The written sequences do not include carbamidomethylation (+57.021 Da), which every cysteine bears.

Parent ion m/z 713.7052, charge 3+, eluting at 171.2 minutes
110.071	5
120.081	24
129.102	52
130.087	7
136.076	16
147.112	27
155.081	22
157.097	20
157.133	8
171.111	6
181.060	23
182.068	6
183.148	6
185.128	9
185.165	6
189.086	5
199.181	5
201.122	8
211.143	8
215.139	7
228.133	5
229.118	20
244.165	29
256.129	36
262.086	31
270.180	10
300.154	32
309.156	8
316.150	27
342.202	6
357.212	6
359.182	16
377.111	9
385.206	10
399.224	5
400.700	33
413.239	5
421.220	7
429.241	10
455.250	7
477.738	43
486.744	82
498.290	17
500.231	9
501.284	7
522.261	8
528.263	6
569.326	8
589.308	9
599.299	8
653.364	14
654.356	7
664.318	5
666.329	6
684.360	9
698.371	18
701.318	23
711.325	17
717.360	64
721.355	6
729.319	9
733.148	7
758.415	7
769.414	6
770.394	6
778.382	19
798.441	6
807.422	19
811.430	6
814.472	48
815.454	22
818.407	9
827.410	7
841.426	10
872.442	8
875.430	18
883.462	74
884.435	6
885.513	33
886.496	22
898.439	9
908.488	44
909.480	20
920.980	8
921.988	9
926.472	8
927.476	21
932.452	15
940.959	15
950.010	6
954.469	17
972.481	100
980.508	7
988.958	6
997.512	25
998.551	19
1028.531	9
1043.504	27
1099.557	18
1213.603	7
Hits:
1) GVIDLAEVEAVAPGTPTM[+15.9949]GAPK | very high
Modified residues: oxidation on M18; Theoretical neutral mass: 2138.0929 Da; Precursor mass error: +0.4 ppm; Matched intensity: 48%; Bond coverage: 15 of 21; Species: Homo sapiens; Observed mass: 2138.094 Da
Ions assigned:
129.102: a2
130.087: y1-NH3
147.112: y1
155.081: PG internal
157.097: b2
157.133: LA-CO internal
171.111: AV internal
185.128: LA internal
201.122: ID-CO internal
229.118: ID internal
244.165: y2
256.129: PGT internal
270.180: b3
300.154: DLA internal
342.202: IDL internal
357.212: a4
359.182: y7^2
385.206: b4
399.224: VEAV internal
400.700: y8-H2O^2
413.239: IDLA internal
477.738: y10-H2O^2
486.744: y10^2
498.290: b5
522.261: y11^2
569.326: b6
653.364: y7-CH4SO
698.371: b7
717.360: y7
811.430: y9-CH4SO
818.407: y8
875.430: y9
926.472: b9
954.469: y10-H2O
972.481: y10
997.512: b10

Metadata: The sample comes from Homo sapiens. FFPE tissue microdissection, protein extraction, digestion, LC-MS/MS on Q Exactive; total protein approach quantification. Sample conditions: material: colorectal tissue, microdissected cells (FFPE); clinical group: adenoma. Proteins were cut into peptides with trypsin. MS/MS fragmentation: HCD.